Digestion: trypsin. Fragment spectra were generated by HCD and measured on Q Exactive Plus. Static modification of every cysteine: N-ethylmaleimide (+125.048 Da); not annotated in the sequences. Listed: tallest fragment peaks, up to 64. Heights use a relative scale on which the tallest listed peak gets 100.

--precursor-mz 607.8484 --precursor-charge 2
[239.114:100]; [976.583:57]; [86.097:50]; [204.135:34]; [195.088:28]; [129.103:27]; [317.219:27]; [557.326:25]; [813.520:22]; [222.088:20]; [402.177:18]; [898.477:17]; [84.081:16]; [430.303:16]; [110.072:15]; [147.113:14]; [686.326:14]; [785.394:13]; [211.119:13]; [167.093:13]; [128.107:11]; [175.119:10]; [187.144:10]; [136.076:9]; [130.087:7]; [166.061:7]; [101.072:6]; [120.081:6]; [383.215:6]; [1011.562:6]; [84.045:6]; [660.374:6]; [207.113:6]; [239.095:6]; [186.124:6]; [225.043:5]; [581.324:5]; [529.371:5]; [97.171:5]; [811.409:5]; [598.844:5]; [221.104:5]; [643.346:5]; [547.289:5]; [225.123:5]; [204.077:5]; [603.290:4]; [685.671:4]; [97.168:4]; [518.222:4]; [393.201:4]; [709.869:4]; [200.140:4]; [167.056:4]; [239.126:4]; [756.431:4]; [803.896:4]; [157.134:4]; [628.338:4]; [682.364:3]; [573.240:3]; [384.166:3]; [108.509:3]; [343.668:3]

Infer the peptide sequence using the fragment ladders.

Converting the precursor at m/z 607.8484 (2+) to neutral mass gives 1213.682 Da.

y ions in order from the C-terminus, measured from water plus a proton (19.018):
y1 147.113: +128.095 = K
y2 204.135: +57.022 = G
y3 317.219: +113.084 = L/I
y4 430.303: +113.084 = L/I
y5 529.371: +99.068 = V
y? 813.520: +284.149 = possibly Q + R
y? 976.583: +163.063 = Y
From the last y ion up to MH+: 238.11 = possibly H + T

Reading the b ions from the N-terminus, with a proton (1.007) as the start:
b2 239.114: +238.107 = possibly H + T
b3 402.177: +163.063 = Y
b5 573.240: +171.063 = possibly G + N
b6 686.326: +113.086 = L/I
b7 785.394: +99.068 = V
b8 898.477: +113.083 = L/I
b9 1011.562: +113.085 = L/I
Taking water and the last b ion from MH+ leaves 185.12 = possibly G + K

Together the steps give [238.107]Y[171.063]LVLLGK, with each open stretch written as its mass. L is written for L/I.

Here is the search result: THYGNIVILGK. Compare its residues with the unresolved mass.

238.107 = TH (calculated 238.107)
171.063 = GN (calculated 171.064)
The peptide's calculated mass is 1213.682 Da.

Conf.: high
Interpreted peaks: {"147.113": "y1", "204.135": "y2", "317.219": "y3", "430.303": "y4", "529.371": "y5", "813.520": "y8", "976.583": "y9", "557.326": "y10++", "239.114": "b2", "402.177": "b3", "573.240": "b5", "686.326": "b6", "343.668": "b6++", "785.394": "b7", "393.201": "b7++", "898.477": "b8", "1011.562": "b9", "129.103": "y1-H2O", "130.087": "y1-NH3", "186.124": "y2-H2O", "221.104": "b2-H2O", "384.166": "b3-H2O", "211.119": "a2", "598.844": "parent-H2O++", "84.081": "K-NH3 immonium", "86.097": "L/I immonium", "110.072": "H immonium", "136.076": "Y immonium"}